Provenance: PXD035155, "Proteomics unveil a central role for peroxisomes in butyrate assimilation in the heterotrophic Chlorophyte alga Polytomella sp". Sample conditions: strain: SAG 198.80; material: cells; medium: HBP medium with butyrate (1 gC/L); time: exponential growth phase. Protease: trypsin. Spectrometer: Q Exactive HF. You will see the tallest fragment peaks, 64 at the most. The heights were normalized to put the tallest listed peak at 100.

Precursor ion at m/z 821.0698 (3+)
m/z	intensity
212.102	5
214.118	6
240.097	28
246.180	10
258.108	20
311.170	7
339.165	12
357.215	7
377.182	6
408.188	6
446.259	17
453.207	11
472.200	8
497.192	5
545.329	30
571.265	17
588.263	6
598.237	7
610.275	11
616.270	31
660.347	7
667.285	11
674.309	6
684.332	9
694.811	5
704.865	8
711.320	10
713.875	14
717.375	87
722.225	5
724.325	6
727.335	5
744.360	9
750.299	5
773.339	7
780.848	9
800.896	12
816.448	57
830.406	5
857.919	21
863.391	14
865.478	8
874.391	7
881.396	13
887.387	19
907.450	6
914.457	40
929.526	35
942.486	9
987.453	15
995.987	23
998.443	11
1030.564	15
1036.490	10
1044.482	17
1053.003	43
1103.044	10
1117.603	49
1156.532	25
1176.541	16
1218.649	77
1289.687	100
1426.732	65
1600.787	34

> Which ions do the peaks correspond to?
214.118 int(VN)
240.097 b2-H2O
246.180 y2
258.108 b2
339.165 b3-H2O
357.215 y3-H2O
377.182 int(VNY)
446.259 y4
453.207 b4-H2O
497.192 int(NC(pam)HA)
545.329 y5
616.270 b5-H2O
660.347 y6
704.865 y14-H2O++
713.875 y14++
717.375 y7
800.896 y15++
816.448 y8
857.919 y16++
914.457 y17++
929.526 y9
995.987 y18++
1030.564 y10
1044.482 y19-NH3++
1053.003 y19++
1117.603 y11
1218.649 y12
1289.687 y13
1426.732 y14
1600.787 y15

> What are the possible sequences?
EQVNYINC(pam)HATSTLVGDVAEVK (good)